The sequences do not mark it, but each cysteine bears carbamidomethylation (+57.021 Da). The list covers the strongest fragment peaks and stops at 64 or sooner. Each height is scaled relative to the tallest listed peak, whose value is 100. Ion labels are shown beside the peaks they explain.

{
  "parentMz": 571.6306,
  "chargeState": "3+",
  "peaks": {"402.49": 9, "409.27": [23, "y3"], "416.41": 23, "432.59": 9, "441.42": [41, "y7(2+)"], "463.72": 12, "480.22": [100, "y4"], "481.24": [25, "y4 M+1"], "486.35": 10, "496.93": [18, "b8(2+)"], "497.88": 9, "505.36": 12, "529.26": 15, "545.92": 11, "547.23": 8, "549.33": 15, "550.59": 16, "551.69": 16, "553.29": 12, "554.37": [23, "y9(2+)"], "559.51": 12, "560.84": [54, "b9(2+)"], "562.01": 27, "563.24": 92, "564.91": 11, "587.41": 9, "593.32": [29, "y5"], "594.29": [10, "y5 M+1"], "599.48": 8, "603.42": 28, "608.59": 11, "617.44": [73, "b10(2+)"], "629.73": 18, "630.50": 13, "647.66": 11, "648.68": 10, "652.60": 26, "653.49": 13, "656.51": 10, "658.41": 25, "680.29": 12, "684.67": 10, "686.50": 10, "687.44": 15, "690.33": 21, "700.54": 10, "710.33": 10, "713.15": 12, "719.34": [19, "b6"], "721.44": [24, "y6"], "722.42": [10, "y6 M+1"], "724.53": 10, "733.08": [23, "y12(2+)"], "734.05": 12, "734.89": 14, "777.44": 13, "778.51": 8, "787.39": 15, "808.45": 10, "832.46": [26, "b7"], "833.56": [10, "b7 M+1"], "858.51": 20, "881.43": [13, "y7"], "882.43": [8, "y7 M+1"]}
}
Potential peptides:
#1 FTNKDIICQIAYAR (99%)
Modified residues: only the fixed ones | Chemical formula: C76H121N21O22S | Theoretical neutral mass: 1711.8716 Da | Error: -0.9 ppm | Intensity explained: 43% | Bond coverage: 8 of 13

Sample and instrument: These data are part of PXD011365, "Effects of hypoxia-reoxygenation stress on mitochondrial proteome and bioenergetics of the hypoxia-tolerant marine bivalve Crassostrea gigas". Material from Magallana gigas was analysed. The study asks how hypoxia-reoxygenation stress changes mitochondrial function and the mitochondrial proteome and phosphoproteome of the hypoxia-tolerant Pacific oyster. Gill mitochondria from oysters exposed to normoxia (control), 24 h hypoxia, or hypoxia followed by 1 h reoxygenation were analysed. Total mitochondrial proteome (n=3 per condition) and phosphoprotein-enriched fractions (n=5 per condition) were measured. Recorded for this sample: material: gill mitochondria; extract: phosphoprotein-enriched mitochondrial proteins. Peptides were produced with trypsin as the protease. The fragment scans are low resolution (about ±0.5 m/z).